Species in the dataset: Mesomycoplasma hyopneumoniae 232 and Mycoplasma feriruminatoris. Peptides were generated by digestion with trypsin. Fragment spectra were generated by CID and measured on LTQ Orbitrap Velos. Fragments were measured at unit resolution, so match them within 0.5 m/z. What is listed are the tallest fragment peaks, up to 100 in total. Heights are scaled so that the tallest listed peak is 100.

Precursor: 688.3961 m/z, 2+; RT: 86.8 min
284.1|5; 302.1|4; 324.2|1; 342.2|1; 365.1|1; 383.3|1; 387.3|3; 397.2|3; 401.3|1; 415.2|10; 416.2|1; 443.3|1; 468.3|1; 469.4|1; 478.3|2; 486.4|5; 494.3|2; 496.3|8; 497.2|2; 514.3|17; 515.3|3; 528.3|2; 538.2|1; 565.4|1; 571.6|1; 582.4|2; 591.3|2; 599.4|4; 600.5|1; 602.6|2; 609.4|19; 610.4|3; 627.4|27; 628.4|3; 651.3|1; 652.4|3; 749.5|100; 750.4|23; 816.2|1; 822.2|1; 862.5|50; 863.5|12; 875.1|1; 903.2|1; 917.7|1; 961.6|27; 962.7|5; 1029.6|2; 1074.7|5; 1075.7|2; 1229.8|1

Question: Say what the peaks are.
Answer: [(284.1, "b3-H2O"), (302.1, "b3"), (387.3, "a4"), (397.2, "b4-H2O"), (415.2, "b4"), (416.2, "b4 iso1"), (486.4, "a5"), (494.3, "y4"), (496.3, "b5-H2O"), (497.2, "b5-H2O iso1"), (514.3, "b5"), (515.3, "b5 iso1"), (565.4, "y5"), (599.4, "a6"), (609.4, "b6-H2O"), (610.4, "b6-H2O iso1"), (627.4, "b6"), (628.4, "b6 iso1"), (652.4, "y6"), (749.5, "y7"), (750.4, "y7 iso1"), (862.5, "y8"), (863.5, "y8 iso1"), (961.6, "y9"), (962.7, "y9 iso1"), (1029.6, "b10"), (1074.7, "y10"), (1075.7, "y10 iso1")]

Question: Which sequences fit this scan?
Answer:
- ATEIVLPSAFSIK (prob. 99%)

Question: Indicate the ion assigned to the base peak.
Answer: Ion: y7. m/z: 749.5. Corresponds to the last 7 residues (PSAFSIK), charge 1+.

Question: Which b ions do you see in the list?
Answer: b3, b4, b5, b6 and b10.